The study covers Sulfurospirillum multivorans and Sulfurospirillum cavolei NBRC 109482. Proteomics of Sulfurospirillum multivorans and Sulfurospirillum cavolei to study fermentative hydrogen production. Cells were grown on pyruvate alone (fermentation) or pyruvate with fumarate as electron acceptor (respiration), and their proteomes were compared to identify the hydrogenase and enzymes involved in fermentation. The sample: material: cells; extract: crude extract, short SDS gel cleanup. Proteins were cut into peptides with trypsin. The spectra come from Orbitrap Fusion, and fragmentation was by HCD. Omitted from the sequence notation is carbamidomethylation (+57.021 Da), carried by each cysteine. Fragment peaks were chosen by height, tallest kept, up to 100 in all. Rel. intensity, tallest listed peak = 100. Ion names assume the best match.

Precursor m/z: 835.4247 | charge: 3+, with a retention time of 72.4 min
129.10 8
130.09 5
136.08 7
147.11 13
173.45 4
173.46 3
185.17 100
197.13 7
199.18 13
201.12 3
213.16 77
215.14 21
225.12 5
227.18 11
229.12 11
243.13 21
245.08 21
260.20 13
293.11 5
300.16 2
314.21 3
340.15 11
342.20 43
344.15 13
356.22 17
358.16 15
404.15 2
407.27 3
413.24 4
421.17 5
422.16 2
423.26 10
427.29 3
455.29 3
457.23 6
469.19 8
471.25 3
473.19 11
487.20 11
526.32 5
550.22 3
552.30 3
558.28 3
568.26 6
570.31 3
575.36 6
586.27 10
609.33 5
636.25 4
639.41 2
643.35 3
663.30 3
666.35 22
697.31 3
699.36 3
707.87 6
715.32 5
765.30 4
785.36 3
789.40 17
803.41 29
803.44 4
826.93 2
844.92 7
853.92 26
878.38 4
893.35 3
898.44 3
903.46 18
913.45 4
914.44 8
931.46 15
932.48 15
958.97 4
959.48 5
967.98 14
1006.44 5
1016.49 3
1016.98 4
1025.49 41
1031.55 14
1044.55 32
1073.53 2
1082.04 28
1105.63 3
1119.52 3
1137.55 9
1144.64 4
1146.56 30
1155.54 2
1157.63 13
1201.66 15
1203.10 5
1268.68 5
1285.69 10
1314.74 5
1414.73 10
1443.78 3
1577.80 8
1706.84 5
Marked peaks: 147.11 [y1], 260.20 [y2], 423.26 [y3], 552.30 [y4], 609.33 [y5], 666.35 [y6], 803.41 [y7], 931.46 [y8], 1044.55 [y9], 1157.63 [y10], 1285.69 [y11], 643.35 [y11²⁺], 1414.73 [y12], 707.87 [y12²⁺], 1577.80 [y13], 789.40 [y13²⁺], 1706.84 [y14], 853.92 [y14²⁺], 903.46 [y15²⁺], 967.98 [y16²⁺], 1025.49 [y17²⁺], 1082.04 [y18²⁺], 1146.56 [y19²⁺], 1203.10 [y20²⁺], 213.16 [b2], 342.20 [b3], 455.29 [b4], 570.31 [b5], 699.36 [b6], 129.10 [y1-H2O], 130.09 [y1-NH3], 913.45 [y8-H2O], 914.44 [y8-NH3], 457.23 [y8-H2O²⁺], 844.92 [y14-H2O²⁺], 958.97 [y16-H2O²⁺], 1016.49 [y17-H2O²⁺], 1016.98 [y17-NH3²⁺], 1073.53 [y18-NH3²⁺], 1137.55 [y19-H2O²⁺], 185.17 [a2], 314.21 [a3], 427.29 [a4], 201.12 [int(ID-CO)], 215.14 [int(LE-CO)], 225.12 [int(LE-H2O)], 229.12 [int(ID)], 243.13 [int(LE)], 245.08 [int(DE)], 293.11 [int(EY)], 340.15 [int(EID-H2O)], 344.15 [int(DEV)], 358.16 [int(EID)], 404.15 [int(EYE-H2O)], 421.17 [int(YEQ)], 422.16 [int(EYE)], 471.25 [int(LEID)], 473.19 [int(DEVE)], 487.20 [int(EIDE)], 550.22 [int(EYEQ)], 136.08 [imm(Y)], 959.48 [y16-H2O²⁺ 13C]
Peptide: VLEIDEVEYEQILQHGGEYLK (prob. 0.99)
PTMs: none | Calculated mass: 2503.2482 Da | Mass error: +1.6 ppm | Matched intensity: 80% | Bonds covered: 20 of 20 | Source protein: Hydrogenase 4 accessory protein (hyfJ, A0AA86APS7) | Position in protein: 45-65 | Stretches of unproven order: none
Probably co-isolated: LIELGLVENNPAFLK (2+), giving 227.18 [b2], 356.22 [b3], 407.27 [y3], 526.32 [b5], 575.36 [y5], 639.41 [b6], 803.44 [y7], 932.48 [y8], 1031.55 [y9], 1144.64 [y10], 1201.66 [y11], 1314.74 [y12], 1443.78 [y13]